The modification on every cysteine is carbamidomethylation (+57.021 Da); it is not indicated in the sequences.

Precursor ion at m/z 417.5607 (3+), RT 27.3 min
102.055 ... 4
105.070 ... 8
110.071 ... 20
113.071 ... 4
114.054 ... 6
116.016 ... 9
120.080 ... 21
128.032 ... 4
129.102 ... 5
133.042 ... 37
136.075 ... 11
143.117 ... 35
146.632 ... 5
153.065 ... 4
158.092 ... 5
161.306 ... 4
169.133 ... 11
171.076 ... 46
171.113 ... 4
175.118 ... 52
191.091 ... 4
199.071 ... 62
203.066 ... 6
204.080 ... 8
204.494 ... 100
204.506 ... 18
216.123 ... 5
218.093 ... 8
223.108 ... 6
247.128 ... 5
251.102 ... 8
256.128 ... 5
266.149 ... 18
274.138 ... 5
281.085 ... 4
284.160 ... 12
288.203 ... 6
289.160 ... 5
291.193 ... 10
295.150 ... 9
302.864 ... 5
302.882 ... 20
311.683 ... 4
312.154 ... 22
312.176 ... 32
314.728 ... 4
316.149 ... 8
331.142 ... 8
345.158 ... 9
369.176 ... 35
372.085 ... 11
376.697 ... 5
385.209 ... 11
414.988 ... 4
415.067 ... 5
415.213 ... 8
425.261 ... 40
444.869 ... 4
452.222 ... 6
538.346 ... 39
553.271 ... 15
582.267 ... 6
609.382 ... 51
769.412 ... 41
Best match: (+26)-DGLGLCALIHR
Certainty: highly likely
PTMs: an acetaldehyde adduct on the N-terminus | Monoisotopic mass: 1249.6601 Da | Mass error: +0.1 ppm | Share of listed intensity explained: 59% | Bond coverage: 9 of 10 | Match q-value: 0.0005 | Protein match: Alpha-actinin-2 (Actn2, Q9JI91) | Observed mass: 1249.660 Da | Order not fixed by the main ion series: D1-G2
Annotation:
| m/z | ion |
|---|---|
| 110.07 | imm(H) |
| 114.05 | a1 |
| 133.04 | imm(C(cam)) |
| 143.12 | internal GL-CO |
| 158.09 | y1-NH3 |
| 171.08 | a2 |
| 171.11 | internal GL |
| 175.12 | y1 |
| 199.07 | b2 |
| 284.16 | a3 |
| 295.15 | y2-NH3 |
| 312.15 | b3 |
| 312.18 | y2 |
| 331.14 | internal GLC |
| 345.16 | internal LCA |
| 369.18 | b4 |
| 376.70 | y6-NH3++ |
| 385.21 | y6++ |
| 425.26 | y3 |
| 538.35 | y4 |
| 609.38 | y5 |
| 769.41 | y6 |

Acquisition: The sample material stems from Mus musculus. Experimental condition: treatment: anti-MCCA antibody pull-down. For digestion, trypsin was used. Instrument: Q Exactive; fragmentation: HCD.